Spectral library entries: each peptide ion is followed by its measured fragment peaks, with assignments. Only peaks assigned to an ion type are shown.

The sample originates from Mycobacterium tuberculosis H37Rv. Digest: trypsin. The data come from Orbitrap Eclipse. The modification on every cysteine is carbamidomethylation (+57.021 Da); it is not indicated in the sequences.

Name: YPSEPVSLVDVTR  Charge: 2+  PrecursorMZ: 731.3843
136.076:17% imm. Y
157.096:3% internal PS-28
167.081:4% internal PS-18
169.134:6% internal PV-28
175.119:7% y1
185.092:7% internal PS
197.129:4% internal PV
201.122:3% internal SL
233.129:11% a2
261.124:10% b2
276.163:2% y2
296.124:11% internal PSE-18
314.136:11% internal PSE
348.156:6% b3
375.235:9% y3
449.201:6% a4
459.189:10% b4-18
477.201:15% b4
490.261:9% y4
493.291:9% y9(2+)
589.335:7% y5
649.853:13% y12(2+)
702.414:4% y6
722.375:6% precursor-18(2+)
789.450:23% y7
888.513:8% y8
985.569:100% y9
1114.606:12% y10
1201.643:33% y11
1298.702:4% y12
P(correct): 0.99

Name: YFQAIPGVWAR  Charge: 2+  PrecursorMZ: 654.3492
120.080:8% imm. F
136.075:21% imm. Y
155.081:2% internal PG
158.092:2% y1-17
159.091:5% imm. W
175.118:9% y1
200.102:6% internal QA
254.150:3% internal PGV
276.134:4% internal FQ
283.144:19% a2
311.138:6% b2
313.186:5% internal QAI
343.193:4% y6(2+)
347.171:8% internal FQA
432.236:3% y3
439.199:14% b3
510.235:15% b4
588.326:3% y5
645.339:3% precursor-18(2+)
668.352:4% y6-17
685.379:100% y6
798.462:13% y7
869.499:25% y8
980.535:4% y9-17
997.558:17% y9
P(correct): 0.99

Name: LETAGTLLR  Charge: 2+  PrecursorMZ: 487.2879
158.092:4% y1-17
175.119:22% y1
215.139:52% a2
243.134:37% b2
288.204:6% y2
326.175:5% b3-18
344.182:3% b3
357.217:5% y7-18(2+)
401.290:6% y3
502.328:9% y4
559.359:35% y5
630.397:28% y6
731.437:100% y7
842.468:11% y8-18
860.468:28% y8
P(correct): 0.99

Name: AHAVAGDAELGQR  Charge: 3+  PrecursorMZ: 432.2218
110.071:13% imm. H
112.087:6% imm. R-17
158.092:19% y1-17
175.119:80% y1
181.109:6% a2
209.103:41% b2
280.141:55% b3
286.152:7% y2-17
303.178:10% y2
343.173:15% y3-17
351.213:6% a4
360.200:100% y3
379.210:28% b4
450.248:14% b5
456.255:7% y4-17
473.285:81% y4
507.269:9% b6
584.315:14% y5-18
602.333:26% y5
622.298:37% b7
665.335:7% a8
693.334:17% b8
822.382:10% b9
P(correct): 0.99